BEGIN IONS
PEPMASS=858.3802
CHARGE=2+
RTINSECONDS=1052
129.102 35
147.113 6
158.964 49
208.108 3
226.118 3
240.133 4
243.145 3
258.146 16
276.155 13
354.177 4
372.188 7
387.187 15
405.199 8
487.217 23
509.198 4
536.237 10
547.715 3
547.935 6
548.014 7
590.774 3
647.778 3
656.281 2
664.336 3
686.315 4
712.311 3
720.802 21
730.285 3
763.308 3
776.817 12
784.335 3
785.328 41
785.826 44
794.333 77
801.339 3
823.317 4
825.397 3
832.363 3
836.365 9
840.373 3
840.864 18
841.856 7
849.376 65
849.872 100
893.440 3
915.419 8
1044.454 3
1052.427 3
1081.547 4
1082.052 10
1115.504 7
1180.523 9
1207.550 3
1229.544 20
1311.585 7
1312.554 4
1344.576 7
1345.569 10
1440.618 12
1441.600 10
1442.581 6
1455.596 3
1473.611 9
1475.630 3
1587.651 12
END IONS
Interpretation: KNEDNAETQKMEEK with a sodium ion in place of a proton (+21.982 Da) (unlocalised) (confidence 0.90)
Measured neutral mass: 1714.746 Da
Fragment annotation:
129.102 → y1-H2O
147.113 → y1
226.118 → b2-NH3
243.145 → b2
258.146 → y2-H2O
276.155 → y2
354.177 → b3-H2O
372.188 → b3
387.187 → y3-H2O
405.199 → y3
487.217 → b4
536.237 → y4
590.774 → b10^2+
647.778 → b11-NH3^2+
656.281 → b11^2+
664.336 → y5
720.802 → b12^2+
776.817 → b13-NH3^2+
785.328 → b13^2+
785.826 → y13-NH3^2+
794.333 → y13^2+
823.317 → b7
849.376 → p-H2O^2+
849.872 → p-NH3^2+
893.440 → y7
1044.454 → y8
1052.427 → b9
1115.504 → y9
1180.523 → b10
1229.544 → y10
1344.576 → y11
1345.569 → y11 isotope
1440.618 → b12
1455.596 → y12-H2O
1473.611 → y12
1587.651 → y13

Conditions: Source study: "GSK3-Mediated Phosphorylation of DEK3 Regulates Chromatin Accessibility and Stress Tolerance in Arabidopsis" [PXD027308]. Species sampled: Arabidopsis thaliana. Enzymatic digestion was performed using trypsin. Spectra from Q Exactive, fragmentation method HCD.